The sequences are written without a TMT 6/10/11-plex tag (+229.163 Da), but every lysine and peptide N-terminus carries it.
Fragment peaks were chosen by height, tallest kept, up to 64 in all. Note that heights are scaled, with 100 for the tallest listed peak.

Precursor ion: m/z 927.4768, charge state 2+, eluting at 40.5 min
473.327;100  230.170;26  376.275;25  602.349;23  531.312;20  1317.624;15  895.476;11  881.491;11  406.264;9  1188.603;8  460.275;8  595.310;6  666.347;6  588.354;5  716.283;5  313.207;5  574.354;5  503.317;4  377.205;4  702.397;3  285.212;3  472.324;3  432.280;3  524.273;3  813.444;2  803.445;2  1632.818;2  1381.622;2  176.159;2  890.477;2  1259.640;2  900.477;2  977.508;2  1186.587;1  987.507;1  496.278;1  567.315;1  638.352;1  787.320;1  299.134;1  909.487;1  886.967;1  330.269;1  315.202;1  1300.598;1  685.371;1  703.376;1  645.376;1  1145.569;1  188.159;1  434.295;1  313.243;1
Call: M[Oxidation]FAAPNSSTGGDPK
ID confidence: high
Also possible: -
Molecular formula: C74[13C]8H130N18[15N]2O26S
Theoretical neutral mass: 1852.9395 Da
Mass error: -0.2 ppm
Bond coverage: 12 of 13
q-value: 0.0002
Protein's organism: Drosophila melanogaster
Neutral mass: 1852.939 Da
Interpreted peaks:
cleaved tag: 230.170
internal PNS: 299.134
y1: 376.275
b1: 377.205
b2-CH4SO: 460.275
y2: 473.327
a2: 496.278
b2: 524.273
b3-CH4SO: 531.312
a3: 567.315
y3: 588.354
b3: 595.310
b4-CH4SO: 602.349
a4: 638.352
y4: 645.376
b4: 666.347
y5-NH3: 685.371
y5: 702.397
y6: 803.445
b6-CH4SO: 813.444
y7: 890.477
precursor-CH4SO++: 895.476
b7-CH4SO: 900.477
y8: 977.508
b8-CH4SO: 987.507
b10-CH4SO: 1145.569
y10: 1188.603
y11: 1259.640
b12-CH4SO: 1317.624
b12: 1381.622

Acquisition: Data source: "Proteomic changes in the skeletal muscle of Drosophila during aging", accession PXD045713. The sample derives from Drosophila melanogaster. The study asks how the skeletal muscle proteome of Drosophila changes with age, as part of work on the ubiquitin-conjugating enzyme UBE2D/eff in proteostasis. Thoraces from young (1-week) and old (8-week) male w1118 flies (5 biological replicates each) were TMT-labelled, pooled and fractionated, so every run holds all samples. Conditions of this sample: run type: fraction series; strain: w1118; material: thorax (skeletal muscle), male; mixed conditions: age 1 week and 8 weeks; fraction: 1. Cleaved with trypsin. Peptides were fragmented with HCD and the spectra were recorded on Orbitrap Fusion.